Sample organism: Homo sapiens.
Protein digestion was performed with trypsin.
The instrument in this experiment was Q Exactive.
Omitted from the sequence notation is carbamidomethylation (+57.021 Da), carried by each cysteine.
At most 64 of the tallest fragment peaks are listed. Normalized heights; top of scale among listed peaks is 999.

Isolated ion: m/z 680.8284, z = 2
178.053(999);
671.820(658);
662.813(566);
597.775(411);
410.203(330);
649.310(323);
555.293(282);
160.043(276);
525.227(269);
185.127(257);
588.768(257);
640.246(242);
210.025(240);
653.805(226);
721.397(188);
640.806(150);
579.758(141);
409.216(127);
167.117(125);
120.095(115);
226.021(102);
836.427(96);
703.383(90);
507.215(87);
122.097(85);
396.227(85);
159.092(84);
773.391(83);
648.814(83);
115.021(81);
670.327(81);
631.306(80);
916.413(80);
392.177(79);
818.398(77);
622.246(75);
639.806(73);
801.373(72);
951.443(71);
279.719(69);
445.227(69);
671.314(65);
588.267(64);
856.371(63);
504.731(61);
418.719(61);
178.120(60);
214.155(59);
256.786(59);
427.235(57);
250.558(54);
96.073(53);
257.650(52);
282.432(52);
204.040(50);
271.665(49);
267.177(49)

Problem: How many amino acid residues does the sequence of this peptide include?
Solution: Its length is 11 residues.

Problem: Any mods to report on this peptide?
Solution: Yes, record a heavy SILAC label on R1, a heavy SILAC label on R7 and a heavy SILAC label on R11.

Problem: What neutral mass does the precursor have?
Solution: The calculation (m/z − 1.00728) × 2 returns 1359.642 Da.

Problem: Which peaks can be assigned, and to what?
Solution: imm W = 159.092 | y_1-H2O = 167.117 | y_1 = 185.127 | a_3 = 267.177 | b_4 = 410.203 | y_6++ = 418.719 | b_5-H2O = 507.215 | b_5 = 525.227 | y_4 = 555.293 | b_10-H2O++ = 579.758 | b_10++ = 588.768 | y_10++ = 597.775 | b_6-H2O = 622.246 | b_6 = 640.246 | p-H2O++ = 671.820 | y_5-H2O = 703.383 | y_5 = 721.397 | y_6 = 836.427 | y_7 = 951.443

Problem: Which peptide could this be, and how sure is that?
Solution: R[+10.0083]GADDDR[+10.0083]PSWR[+10.0083]
Estimated probability: 99%
Lower-ranked matches: -

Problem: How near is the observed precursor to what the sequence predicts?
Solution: The deviation from the calculated m/z of 680.8284 is 0.0 ppm.

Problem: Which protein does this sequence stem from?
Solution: Eukaryotic translation initiation factor 3 subunit A (EIF3A, Q14152), residues 980 to 990.